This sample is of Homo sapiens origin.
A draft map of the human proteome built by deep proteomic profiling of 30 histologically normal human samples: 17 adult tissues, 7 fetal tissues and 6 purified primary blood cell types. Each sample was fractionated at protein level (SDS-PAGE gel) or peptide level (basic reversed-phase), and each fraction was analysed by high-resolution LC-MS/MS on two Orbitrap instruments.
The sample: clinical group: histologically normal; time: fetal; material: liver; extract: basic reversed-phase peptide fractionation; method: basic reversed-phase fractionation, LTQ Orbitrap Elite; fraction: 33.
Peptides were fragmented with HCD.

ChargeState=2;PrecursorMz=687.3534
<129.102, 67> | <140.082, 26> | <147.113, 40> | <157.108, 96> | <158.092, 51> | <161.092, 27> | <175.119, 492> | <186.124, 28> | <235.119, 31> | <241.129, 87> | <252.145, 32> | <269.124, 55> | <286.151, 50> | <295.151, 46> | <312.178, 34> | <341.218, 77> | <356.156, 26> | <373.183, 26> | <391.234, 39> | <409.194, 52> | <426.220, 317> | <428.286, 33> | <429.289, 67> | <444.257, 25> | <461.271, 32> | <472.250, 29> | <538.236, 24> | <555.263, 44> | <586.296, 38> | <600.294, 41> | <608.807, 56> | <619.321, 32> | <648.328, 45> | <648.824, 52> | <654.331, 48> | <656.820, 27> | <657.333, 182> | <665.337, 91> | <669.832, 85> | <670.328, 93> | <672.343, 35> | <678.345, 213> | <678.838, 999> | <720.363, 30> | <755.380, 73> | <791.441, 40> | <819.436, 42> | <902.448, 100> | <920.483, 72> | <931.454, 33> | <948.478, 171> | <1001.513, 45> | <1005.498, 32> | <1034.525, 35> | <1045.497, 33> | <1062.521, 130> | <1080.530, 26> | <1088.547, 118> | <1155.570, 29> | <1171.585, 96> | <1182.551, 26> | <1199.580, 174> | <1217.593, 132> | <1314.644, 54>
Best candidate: RESVFTVEGGHR - 0.99
Modifications: none; Formula: C58H92N20O19; Calculated mass: 1372.6848 Da; Error: +5.4 ppm; Intensity explained: 75%; Backbone bonds with an ion: 11 of 11; Protein: Prohibitin-2 (PHB2, Q99623); Organism: Homo sapiens; Precursor neutral mass: 1372.692 Da
What each peak is: {"y1-H2O": 157.108, "y1-NH3": 158.092, "y1": 175.119, "b2-NH3": 269.124, "b2": 286.151, "y2-NH3": 295.151, "y2": 312.178, "b3-NH3": 356.156, "b3": 373.183, "y4-NH3": 409.194, "y4": 426.220, "a4": 444.257, "b4": 472.250, "y5-NH3": 538.236, "y5": 555.263, "b11²⁺": 600.294, "b5": 619.321, "y6": 654.331, "prec-H2O²⁺": 678.345, "prec-NH3²⁺": 678.838, "b6": 720.363, "y7": 755.380, "a7": 791.441, "b7": 819.436, "y8": 902.448, "a8": 920.483, "b8-NH3": 931.454, "b8": 948.478, "y9": 1001.513, "b9": 1005.498, "a10": 1034.525, "b10-NH3": 1045.497, "b10": 1062.521, "y10": 1088.547, "a11": 1171.585, "b11-NH3": 1182.551, "b11": 1199.580, "y11": 1217.593}